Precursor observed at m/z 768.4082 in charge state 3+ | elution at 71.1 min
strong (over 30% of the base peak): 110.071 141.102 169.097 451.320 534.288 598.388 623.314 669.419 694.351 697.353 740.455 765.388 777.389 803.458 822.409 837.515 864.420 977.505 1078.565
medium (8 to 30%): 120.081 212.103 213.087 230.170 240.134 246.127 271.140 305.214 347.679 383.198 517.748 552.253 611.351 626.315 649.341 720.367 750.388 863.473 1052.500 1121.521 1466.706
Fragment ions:
451.32	y1
598.39	y2
669.42	y3
740.46	y4
837.52	y5
271.14	b3
649.34	b7
750.39	b8
863.47	b9
1078.57	b12
1466.71	b15
240.13	internal PAA
110.07	immonium H
120.08	immonium F
305.21	tag ion
First choice: AAQIGAHTLSGAC[Carbamidomethyl]LDPAAFK[TMTpro], 99%
PTMs: carbamidomethylation on C13 and a TMTpro tag on K20
Chemical formula: C95[13C]7H164N26[15N]2O30S
Error: -1.6 ppm
Intensity explained: 39%
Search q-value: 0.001
Neutral mass: 2302.203 Da
Stretches of unproven order: A1-Q3, I4-H7, S10-A12, C13-D15

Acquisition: The study covers Acyrthosiphon pisum and Mus musculus. Recorded for this sample: material: tissue membrane protein fraction (pooled TMT mix of six tissues); tmt channels: kidney, heart, brain, liver, brown adipose tissue, white adipose tissue (2 replicates each), tissue mixture; extract: SDC-ACE enriched de-palmitoylated peptides; method: TMTpro labelling, high pH RP fractionation, Orbitrap Exploris 480, HCD; fraction: high pH fraction 05. The proteins were cleaved with trypsin. Fragmentation mode: HCD.